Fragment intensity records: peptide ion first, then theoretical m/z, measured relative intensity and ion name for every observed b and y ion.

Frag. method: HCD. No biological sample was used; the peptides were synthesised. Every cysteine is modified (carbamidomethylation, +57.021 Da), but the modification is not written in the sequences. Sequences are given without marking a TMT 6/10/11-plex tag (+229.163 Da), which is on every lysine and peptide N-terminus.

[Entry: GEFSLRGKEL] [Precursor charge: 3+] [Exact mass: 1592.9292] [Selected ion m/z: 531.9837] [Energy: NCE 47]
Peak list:
mz:132.102 h:6 label:y1
mz:287.192 h:20 label:b1
mz:416.234 h:100 label:b2
mz:460.264 h:9 label:b6 2+
mz:472.808 h:3 label:y6 2+
mz:488.774 h:2 label:b7 2+
mz:516.324 h:9 label:y7 2+
mz:563.303 h:62 label:b3
mz:589.858 h:7 label:y8 2+
mz:618.402 h:7 label:y3
mz:650.335 h:66 label:b4
mz:675.424 h:37 label:y4
mz:763.419 h:12 label:b5
mz:976.541 h:10 label:b7

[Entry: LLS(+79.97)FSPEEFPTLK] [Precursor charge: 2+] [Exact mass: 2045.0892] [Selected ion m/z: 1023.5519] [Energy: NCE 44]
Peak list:
mz:343.254 h:100 label:b1
mz:376.276 h:63 label:y1
mz:456.338 h:29 label:b2
mz:489.360 h:26 label:y2
mz:590.407 h:7 label:y3
mz:687.460 h:56 label:y4
mz:834.529 h:11 label:y5
mz:1189.667 h:4 label:y8

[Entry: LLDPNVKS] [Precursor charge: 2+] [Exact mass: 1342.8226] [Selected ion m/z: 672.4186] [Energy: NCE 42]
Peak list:
mz:343.254 h:54 label:b1
mz:456.338 h:21 label:b2
mz:463.308 h:27 label:y2
mz:562.376 h:10 label:y3
mz:571.365 h:100 label:b3
mz:619.897 h:3 label:b7 2+
mz:668.418 h:14 label:b4
mz:676.419 h:5 label:y4
mz:773.472 h:76 label:y5
mz:782.461 h:10 label:b5
mz:881.529 h:3 label:b6
mz:888.499 h:7 label:y6
mz:1001.583 h:5 label:y7

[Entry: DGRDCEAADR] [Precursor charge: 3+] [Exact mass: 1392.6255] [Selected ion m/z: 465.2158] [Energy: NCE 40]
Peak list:
mz:175.119 h:100 label:y1
mz:279.664 h:5 label:b3 2+
mz:290.146 h:7 label:y2
mz:337.177 h:19 label:b4 2+
mz:345.197 h:21 label:b1
mz:361.183 h:15 label:y3
mz:402.219 h:8 label:b2
mz:417.192 h:6 label:b5 2+
mz:432.220 h:35 label:y4
mz:481.714 h:17 label:b6 2+
mz:517.232 h:18 label:b7 2+
mz:525.225 h:48 label:y9 2+
mz:552.751 h:13 label:b8 2+
mz:561.263 h:19 label:y5
mz:610.264 h:38 label:b9 2+
mz:721.293 h:12 label:y6
mz:836.320 h:4 label:y7

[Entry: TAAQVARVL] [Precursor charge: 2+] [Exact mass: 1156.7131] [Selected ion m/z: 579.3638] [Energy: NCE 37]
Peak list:
mz:132.102 h:5 label:y1
mz:231.170 h:19 label:y2
mz:331.218 h:26 label:b1
mz:387.271 h:5 label:y3
mz:402.255 h:21 label:b2
mz:458.309 h:8 label:y4
mz:464.282 h:100 label:b7 2+
mz:473.292 h:63 label:b3
mz:513.817 h:15 label:b8 2+
mz:601.351 h:89 label:b4
mz:685.436 h:9 label:y6
mz:700.419 h:40 label:b5
mz:756.473 h:14 label:y7
mz:771.456 h:22 label:b6
mz:827.510 h:32 label:y8